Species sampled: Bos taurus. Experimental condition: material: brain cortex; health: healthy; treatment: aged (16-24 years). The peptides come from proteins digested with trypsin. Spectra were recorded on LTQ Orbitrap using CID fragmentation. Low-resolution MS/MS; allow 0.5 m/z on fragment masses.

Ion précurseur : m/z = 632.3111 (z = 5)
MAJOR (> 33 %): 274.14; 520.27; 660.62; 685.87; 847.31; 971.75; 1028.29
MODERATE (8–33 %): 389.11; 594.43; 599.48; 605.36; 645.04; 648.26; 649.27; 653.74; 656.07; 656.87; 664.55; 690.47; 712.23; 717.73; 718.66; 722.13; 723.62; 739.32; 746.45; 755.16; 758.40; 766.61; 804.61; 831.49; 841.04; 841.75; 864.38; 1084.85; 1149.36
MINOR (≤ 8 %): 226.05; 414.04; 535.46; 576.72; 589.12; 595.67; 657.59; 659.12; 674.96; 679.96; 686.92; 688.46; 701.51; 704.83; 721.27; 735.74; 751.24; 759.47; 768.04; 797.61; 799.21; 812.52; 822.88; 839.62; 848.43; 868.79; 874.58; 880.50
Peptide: KHNLC(cam)GETEEEMIRVDILENQVMDVR
Posterior probability: 0.99
Modifications: carbamidomethylation on C5
Precursor error: +6.0 ppm
Bond coverage: 12 of 25
Measured neutral mass: 3156.519 Da
Order not fixed by the main ion series: K1-E9, M12-R14, V15-D16, V25-R26
Explained peaks: 274.14 (y2), 389.11 (y3), 520.27 (y4), 535.46 (b9++), 648.26 (b16+++), 664.55 (b11++), 685.87 (b17+++), 723.62 (b18+++), 766.61 (b19+++), 804.61 (b20+++), 847.31 (b21+++), 864.38 (b14++), 971.75 (b16++), 1028.29 (b17++), 1084.85 (b18++), 1149.36 (b19++)